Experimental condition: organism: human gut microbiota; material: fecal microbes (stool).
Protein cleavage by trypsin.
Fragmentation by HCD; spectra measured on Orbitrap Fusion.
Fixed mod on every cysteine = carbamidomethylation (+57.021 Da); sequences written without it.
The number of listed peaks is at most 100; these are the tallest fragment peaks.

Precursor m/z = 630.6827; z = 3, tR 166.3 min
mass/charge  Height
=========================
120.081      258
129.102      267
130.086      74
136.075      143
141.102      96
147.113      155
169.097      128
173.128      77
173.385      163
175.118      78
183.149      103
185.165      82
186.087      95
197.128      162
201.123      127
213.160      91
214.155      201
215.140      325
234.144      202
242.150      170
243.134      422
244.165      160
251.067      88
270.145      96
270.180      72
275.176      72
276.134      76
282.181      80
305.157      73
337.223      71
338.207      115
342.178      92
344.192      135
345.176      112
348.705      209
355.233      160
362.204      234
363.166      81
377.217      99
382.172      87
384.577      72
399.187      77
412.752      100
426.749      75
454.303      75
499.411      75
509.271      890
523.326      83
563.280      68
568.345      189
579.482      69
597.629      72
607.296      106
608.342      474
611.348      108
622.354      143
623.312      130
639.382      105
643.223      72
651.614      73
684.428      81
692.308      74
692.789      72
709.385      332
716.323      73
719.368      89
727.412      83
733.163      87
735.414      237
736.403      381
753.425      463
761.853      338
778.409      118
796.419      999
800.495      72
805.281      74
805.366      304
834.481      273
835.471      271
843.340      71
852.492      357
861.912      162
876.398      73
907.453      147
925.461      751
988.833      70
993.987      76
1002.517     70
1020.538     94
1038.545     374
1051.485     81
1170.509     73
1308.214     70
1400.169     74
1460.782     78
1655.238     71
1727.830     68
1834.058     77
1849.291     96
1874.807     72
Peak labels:
y1+	147.11
y2+	234.14
y3+	362.20
y4+	509.27
y5+	608.34
y6+	709.39
y7+	796.42
y8+	925.46
y9+	1038.55
b2+	242.15
b3+	355.23
b4+	454.30
b5+	568.35
b6+	639.38
b8+	753.43
b9+	852.49
y1-H2O+	129.10
y1-NH3+	130.09
y3-H2O+	344.19
y3-NH3+	345.18
y7-H2O+	778.41
y8-H2O+	907.45
y9-H2O+	1020.54
b3-H2O+	337.22
b3-NH3+	338.21
b6-NH3+	622.35
b8-H2O+	735.41
b8-NH3+	736.40
b9-H2O+	834.48
b9-NH3+	835.47
a2+	214.16
TV-CO internal	173.13
LV-CO internal	185.17
NA internal	186.09
TV internal	201.12
LV internal	213.16
LE-CO internal	215.14
LE internal	243.13
GVL internal	270.18
FQ internal	276.13
VNAG internal	342.18
FQS internal	363.17
Imm-F	120.08
Best candidate: QILVNAGGVLESTVFQSK
Match confidence: low, 50%
Could also be: QLLVNAGGVLESTVFQSK (low, 50%)
The I/L forms fit the peaks equally well.
Measured neutral mass: 1889.026 Da